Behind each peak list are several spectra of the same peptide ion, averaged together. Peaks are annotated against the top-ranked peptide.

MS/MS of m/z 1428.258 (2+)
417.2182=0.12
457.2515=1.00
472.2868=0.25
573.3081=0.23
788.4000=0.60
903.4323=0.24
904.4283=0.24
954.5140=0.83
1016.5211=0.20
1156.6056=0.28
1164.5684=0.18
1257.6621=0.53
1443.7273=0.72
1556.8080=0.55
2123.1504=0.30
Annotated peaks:
m/z 457.2515: y4
m/z 954.5140: y8
m/z 1156.6056: y10
m/z 1257.6621: y11
m/z 1443.7273: y12
m/z 1556.8080: y13
m/z 2123.1504: y19
Proposed peptide: FAVSNVN[+0.9840]GPISLVIWTTTPWTLPANR
Certainty: 0.75
Next best: FAVSN[+0.9840]VNGPISLVIWTTTPWTLPANR - 0.10
Same sequence; the site is what is uncertain.
Taxon: Escherichia coli

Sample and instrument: The sample derives from Escherichia coli. Dissociation method: HCD.